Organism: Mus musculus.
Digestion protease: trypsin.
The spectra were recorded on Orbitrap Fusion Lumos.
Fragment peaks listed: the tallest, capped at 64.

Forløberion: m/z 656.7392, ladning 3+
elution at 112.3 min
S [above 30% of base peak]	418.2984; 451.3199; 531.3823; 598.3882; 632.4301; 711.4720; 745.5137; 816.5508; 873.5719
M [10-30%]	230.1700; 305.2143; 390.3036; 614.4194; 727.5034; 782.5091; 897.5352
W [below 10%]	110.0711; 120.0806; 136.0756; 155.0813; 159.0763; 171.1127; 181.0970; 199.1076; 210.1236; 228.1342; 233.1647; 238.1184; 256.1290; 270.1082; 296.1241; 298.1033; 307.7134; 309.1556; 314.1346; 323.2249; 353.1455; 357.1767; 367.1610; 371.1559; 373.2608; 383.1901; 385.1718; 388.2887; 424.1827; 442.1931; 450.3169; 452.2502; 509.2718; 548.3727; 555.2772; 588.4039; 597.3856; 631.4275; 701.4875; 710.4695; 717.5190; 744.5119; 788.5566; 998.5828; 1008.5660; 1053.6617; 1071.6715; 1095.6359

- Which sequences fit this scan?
  [TMTpro]-IITLAGPTN[Deamidated]AIFK[TMTpro] (prob. 0.99)

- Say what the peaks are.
  y1 (451.3199), y2 (598.3882), y3 (711.4720), y4 (782.5091), y5 (897.5352), y6 (998.5828), y7 (1095.6359), b1 (418.2984), b2 (531.3823), b3 (632.4301), b4 (745.5137), b5 (816.5508), b6 (873.5719), b8 (1071.6715), b3-H2O (614.4194), b4-H2O (727.5034), b8-H2O (1053.6617), a1 (390.3036), a4 (717.5190), a5 (788.5566), internal GP (155.0813), internal PT-CO (171.1127), internal PT-H2O (181.0970), internal PT (199.1076), internal GPT-H2O (238.1184), internal GPT (256.1290), internal PTN[Deamidated]-H2O (296.1241), internal PTN[Deamidated] (314.1346), internal GPTN[Deamidated] (371.1559), internal PTN[Deamidated]A (385.1718), F immonium (120.0806), tag ion (305.2143)

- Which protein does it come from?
  Poly(rC)-binding protein 2 (Pcbp2, Q61990), residues 58 to 70.

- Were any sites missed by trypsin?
  None.

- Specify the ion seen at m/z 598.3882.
  Peak m/z 598.3882 -> y2: the last 2 residues (FK), charge 1+.

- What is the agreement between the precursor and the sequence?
  Calculation gives m/z 656.7390, hence an error of +0.3 ppm.